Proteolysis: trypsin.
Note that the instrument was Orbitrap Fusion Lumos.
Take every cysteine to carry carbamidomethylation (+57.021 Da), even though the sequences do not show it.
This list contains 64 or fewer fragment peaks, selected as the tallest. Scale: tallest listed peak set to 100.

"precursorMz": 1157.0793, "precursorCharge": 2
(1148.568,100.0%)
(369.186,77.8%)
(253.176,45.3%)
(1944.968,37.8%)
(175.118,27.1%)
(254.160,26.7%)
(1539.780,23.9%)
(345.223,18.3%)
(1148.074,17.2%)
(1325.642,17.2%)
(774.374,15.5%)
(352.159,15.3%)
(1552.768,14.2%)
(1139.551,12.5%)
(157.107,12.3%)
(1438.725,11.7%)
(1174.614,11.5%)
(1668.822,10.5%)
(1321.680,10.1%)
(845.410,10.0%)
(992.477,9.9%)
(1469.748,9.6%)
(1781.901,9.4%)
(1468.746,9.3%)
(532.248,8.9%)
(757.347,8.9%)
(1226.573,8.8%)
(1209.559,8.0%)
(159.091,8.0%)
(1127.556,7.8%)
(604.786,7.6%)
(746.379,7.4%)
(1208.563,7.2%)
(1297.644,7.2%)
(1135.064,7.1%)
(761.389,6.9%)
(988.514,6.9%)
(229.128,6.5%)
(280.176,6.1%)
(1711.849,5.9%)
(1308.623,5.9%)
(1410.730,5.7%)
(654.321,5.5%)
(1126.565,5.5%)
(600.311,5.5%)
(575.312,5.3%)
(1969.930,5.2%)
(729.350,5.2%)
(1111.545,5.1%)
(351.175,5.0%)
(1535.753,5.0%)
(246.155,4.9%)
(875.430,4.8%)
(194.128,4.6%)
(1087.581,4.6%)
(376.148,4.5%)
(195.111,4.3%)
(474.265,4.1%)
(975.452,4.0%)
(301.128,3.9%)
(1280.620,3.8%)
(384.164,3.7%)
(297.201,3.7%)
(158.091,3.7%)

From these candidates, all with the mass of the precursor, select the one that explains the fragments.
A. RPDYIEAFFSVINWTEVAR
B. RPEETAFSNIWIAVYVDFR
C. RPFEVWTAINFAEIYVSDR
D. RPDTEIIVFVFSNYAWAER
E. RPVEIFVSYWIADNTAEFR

Answer: A (RPDYIEAFFSVINWTEVAR).

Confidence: 99%
Fragment assignments: 175.118 = y1; 246.155 = y2; 345.223 = y3; 474.265 = y4; 575.312 = y5; 761.389 = y6; 875.430 = y7; 988.514 = y8; 1087.581 = y9; 1174.614 = y10; 1321.680 = y11; 1468.746 = y12; 1539.780 = y13; 1668.822 = y14; 1781.901 = y15; 1944.968 = y16; 254.160 = b2; 369.186 = b3; 532.248 = b4; 774.374 = b6; 845.410 = b7; 992.477 = b8; 1139.551 = b9; 1226.573 = b10; 1325.642 = b11; 1438.725 = b12; 1552.768 = b13; 157.107 = y1-H2O; 158.091 = y1-NH3; 229.128 = y2-NH3; 351.175 = b3-H2O; 352.159 = b3-NH3; 757.347 = b6-NH3; 975.452 = b8-NH3; 1208.563 = b10-H2O; 1209.559 = b10-NH3; 604.786 = b10-H2O 2+; 1308.623 = b11-NH3; 654.321 = b11-H2O 2+; 1535.753 = b13-NH3; 746.379 = a6; 1111.545 = a9; 1297.644 = a11; 1410.730 = a12; 1148.074 = precursor-H2O 2+; 1148.568 = precursor-NH3 2+; 301.128 = internal-NW; 376.148 = internal-PDY; 159.091 = Imm-W; 1469.748 = y12 isotope